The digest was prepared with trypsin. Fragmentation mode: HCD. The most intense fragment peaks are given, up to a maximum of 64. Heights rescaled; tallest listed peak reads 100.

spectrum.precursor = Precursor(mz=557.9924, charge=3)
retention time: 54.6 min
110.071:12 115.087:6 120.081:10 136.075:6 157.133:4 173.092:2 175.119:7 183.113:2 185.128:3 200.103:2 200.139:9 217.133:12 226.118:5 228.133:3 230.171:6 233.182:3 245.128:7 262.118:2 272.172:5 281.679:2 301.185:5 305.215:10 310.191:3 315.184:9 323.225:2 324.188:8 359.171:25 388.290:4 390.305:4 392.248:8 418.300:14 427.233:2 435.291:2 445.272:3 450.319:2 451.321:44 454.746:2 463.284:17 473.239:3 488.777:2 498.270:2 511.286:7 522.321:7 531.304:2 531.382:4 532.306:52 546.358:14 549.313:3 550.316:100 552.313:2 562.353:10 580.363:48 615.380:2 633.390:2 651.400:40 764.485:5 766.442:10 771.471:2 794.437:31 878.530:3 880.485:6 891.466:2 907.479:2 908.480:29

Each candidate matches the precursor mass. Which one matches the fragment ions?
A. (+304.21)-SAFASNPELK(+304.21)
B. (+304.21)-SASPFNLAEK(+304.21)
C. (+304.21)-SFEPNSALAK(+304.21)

B ((+304.21)-SASPFNLAEK(+304.21)). Matched b and y ions by option: 3 for A, 10 for B and 2 for C.

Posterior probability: 99%
Marked peaks:
120.08 → imm. F
157.13 → internal-LA-CO
185.13 → internal-LA
200.14 → internal-NL-CO
217.13 → internal-PF-CO
228.13 → internal-NL
245.13 → internal-PF
262.12 → internal-FN
281.68 → y(2)-H2O++
305.22 → whole tag
359.17 → internal-PFN
392.25 → b(1)+
435.29 → a(2)+
445.27 → b(2)-H2O+
451.32 → y(1)+
463.28 → b(2)+
522.32 → a(3)+
532.31 → b(3)-H2O+
550.32 → b(3)+
552.31 → p-NH3+++
562.35 → y(2)-H2O+
580.36 → y(2)+
633.39 → y(3)-H2O+
651.40 → y(3)+
764.49 → y(4)+
766.44 → a(5)+
794.44 → b(5)+
878.53 → y(5)+
880.49 → a(6)+
908.48 → b(6)+